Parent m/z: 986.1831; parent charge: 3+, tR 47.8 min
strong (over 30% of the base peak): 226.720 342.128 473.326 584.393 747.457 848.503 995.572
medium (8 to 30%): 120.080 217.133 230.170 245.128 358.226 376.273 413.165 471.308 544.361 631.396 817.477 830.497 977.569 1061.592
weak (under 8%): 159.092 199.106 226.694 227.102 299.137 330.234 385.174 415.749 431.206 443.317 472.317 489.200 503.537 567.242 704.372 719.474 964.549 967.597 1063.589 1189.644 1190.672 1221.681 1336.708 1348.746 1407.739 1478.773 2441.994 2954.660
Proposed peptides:
* [+229.1629]-QLIYTFPEDAATSTGAPFWSAPK[+229.1629] [0.99]
PTMs: a TMT 6/10/11-plex tag on the N-terminus and a TMT 6/10/11-plex tag on K23; Formula: C133[13C]8H208N28[15N]2O39; Calculated monoisotopic mass: 2955.5424 Da; Intensity explained: 84%; Bonds covered: 18 of 22; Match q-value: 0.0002; Precursor neutral mass: 2955.527 Da
Peak assignments: 376.273 is y(1) | 473.326 is y(2) | 544.361 is y(3) | 631.396 is y(4) | 817.477 is y(5) | 964.549 is y(6) | 1061.592 is y(7) | 1189.644 is y(9) | 358.226 is b(1) | 471.308 is b(2) | 584.393 is b(3) | 747.457 is b(4) | 848.503 is b(5) | 995.572 is b(6) | 1221.681 is b(8) | 1336.708 is b(9) | 1407.739 is b(10) | 1478.773 is b(11) | 830.497 is b(5)-H2O | 977.569 is b(6)-H2O | 330.234 is a(1) | 443.317 is a(2) | 199.106 is internal PE-CO | 217.133 is internal FP-CO | 227.102 is internal PE | 245.128 is internal FP | 342.128 is internal PED | 413.165 is internal PEDA | 431.206 is internal PFW | 489.200 is internal FPED | 120.080 is Imm-F | 159.092 is Imm-W | 230.170 is tag ion | 472.317 is b(2) isotope

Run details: Source organism: Arabidopsis thaliana. Experimental condition: material: whole seedlings. Protease for the digest: trypsin. Measured on Q Exactive (HCD).